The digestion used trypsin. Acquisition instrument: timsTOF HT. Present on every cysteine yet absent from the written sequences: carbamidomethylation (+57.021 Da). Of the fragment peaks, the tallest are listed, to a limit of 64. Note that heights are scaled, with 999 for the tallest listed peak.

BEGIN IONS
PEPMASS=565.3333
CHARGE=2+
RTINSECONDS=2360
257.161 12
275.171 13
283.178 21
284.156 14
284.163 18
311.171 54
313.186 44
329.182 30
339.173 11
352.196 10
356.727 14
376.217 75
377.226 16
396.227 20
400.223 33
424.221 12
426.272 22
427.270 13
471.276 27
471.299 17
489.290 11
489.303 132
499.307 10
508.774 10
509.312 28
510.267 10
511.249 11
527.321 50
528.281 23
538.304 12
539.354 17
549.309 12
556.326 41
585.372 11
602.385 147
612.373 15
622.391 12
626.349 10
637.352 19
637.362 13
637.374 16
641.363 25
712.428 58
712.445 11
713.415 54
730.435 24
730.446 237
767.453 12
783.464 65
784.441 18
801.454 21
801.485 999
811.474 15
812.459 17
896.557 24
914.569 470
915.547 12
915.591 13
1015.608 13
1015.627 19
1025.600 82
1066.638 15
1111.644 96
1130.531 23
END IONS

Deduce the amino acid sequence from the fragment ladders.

For the precursor at m/z 565.3333 in charge state 2+, the neutral mass is 1128.652 Da.

Take water plus a proton (19.018) as the start and read the y series from the C-terminus:
y2 275.171: +256.153 = a gap consistent with K + Q
y3 376.217: +101.046 = T
y4 489.303: +113.086 = L/I
y5 602.385: +113.082 = L/I
y6 730.446: +128.061 = Q
y7 801.485: +71.039 = A
y8 914.569: +113.084 = L/I
y9 1015.608: +101.039 = T
MH+ minus the last y ion: 114.05 = N

From the N-terminus, the b series, with one proton (1.007) as its origin:
b ion 329.182: +328.175 = an unresolved gap
b ion 400.223: +71.041 = A
b ion 528.281: +128.058 = Q
b ion 641.363: +113.082 = L/I

Partial sequence: NTLAQLLT[256.153 Da]. I and L are not distinguished.

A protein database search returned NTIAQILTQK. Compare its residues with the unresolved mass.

The gap of 256.153 is QK, calculated 256.154.
Its calculated mass is 1128.650 Da, and the precursor gives 1128.652.

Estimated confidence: 99%
Fragment ions: 801.485 y7, 914.569 y8, 730.446 y6, 602.385 y5, 489.303 y4, 376.217 y3, 783.464 y7-H2O, 712.428 y6-H2O, 713.415 y6-NH3, 311.171 b3-H2O, 313.186 IAQ internal, 556.326 prec-H2O(2+), 400.223 b4, 329.182 b3, 641.363 b6, 896.557 y8-H2O, 528.281 b5, 426.272 IAQI internal, 471.299 y4-H2O, 356.727 y6-H2O(2+), 275.171 y2, 1015.608 y9, 257.161 y2-H2O, 511.249 b5-NH3, 499.307 y9-H2O(2+), 510.267 b5-H2O